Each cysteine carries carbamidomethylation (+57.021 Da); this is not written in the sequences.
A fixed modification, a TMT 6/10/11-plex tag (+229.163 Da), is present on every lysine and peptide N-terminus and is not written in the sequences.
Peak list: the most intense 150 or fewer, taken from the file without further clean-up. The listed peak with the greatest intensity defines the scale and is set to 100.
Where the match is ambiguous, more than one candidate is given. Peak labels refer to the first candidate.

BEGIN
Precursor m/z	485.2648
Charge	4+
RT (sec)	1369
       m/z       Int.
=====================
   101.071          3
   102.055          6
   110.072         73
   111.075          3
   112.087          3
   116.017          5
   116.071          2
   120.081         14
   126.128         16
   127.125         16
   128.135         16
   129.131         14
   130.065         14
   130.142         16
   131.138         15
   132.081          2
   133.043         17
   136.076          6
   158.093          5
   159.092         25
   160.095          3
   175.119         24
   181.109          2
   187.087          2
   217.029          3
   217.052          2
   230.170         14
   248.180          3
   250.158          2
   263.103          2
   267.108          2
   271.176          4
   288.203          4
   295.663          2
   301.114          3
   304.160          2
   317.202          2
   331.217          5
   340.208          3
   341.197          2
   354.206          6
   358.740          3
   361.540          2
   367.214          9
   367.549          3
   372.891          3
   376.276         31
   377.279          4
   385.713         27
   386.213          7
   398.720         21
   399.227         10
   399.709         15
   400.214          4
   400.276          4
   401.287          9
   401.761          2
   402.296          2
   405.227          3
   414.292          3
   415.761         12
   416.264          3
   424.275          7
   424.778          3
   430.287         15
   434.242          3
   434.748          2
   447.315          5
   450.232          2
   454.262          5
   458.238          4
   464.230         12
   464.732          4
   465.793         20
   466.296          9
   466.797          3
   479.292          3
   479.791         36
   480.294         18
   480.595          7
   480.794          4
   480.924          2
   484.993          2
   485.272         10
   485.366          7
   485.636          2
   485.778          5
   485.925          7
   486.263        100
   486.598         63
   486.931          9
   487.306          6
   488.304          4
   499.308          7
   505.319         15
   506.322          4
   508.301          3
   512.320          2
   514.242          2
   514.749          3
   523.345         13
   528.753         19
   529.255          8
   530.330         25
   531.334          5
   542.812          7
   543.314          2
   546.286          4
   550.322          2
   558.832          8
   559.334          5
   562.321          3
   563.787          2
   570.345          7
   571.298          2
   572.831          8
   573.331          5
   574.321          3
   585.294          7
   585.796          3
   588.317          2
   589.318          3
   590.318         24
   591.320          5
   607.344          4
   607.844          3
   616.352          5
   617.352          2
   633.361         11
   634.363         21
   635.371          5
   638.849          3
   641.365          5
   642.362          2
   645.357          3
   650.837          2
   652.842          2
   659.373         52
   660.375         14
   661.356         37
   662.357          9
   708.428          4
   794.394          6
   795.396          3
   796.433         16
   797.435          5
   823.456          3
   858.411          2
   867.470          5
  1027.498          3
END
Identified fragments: y1 +K 376.28, y2 +E 505.32, y3 +E 634.36, y4 +C 794.39, b2 2+ +KE 358.74, b3 2+ +N 415.76, b4 2+ +Q 479.79, b5 2+ +W 572.83, b6 2+ +C 652.84, y2-H2O 487.31, y3-H2O 616.35, immonium Q 101.07, immonium E 102.06, immonium C(cam) 133.04, immonium W 159.09, tag ion 230.17, reporter 126.13, reporter 127.13, reporter 128.14, reporter 129.13, reporter 130.14, reporter 131.14, immonium W M+1 160.10, y1 M+1 377.28, b3 2+ M+1 416.26, b4 2+ M+1 480.29, b4 2+ M+2 480.79, y2 M+1 506.32, b5 2+ M+1 573.33, y3-H2O M+1 617.35, y3 M+1 635.37, y4 M+1 795.40
Top hit: KENQWCEEK
Match probability: 0.99
Calculated mass: 1937.0285 Da | Error: +0.8 ppm
Another precursor seems to contribute: TVCAHEELLR/3 at m/z 486.26, with y1 175.12, y2 288.20, y3 401.29, b2 430.29, y4 530.33, b3 590.32, y5 659.37, b4 661.36, y6 796.43, y7 867.47, y8 1027.50

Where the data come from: Species sampled: Rattus norvegicus. The sample: material: adenohypophysis; multiplexed conditions: negative control and GnRH (gonadorelin) treated. Digestion protease: trypsin. Mass spectrometer Q Exactive HF, fragmentation HCD.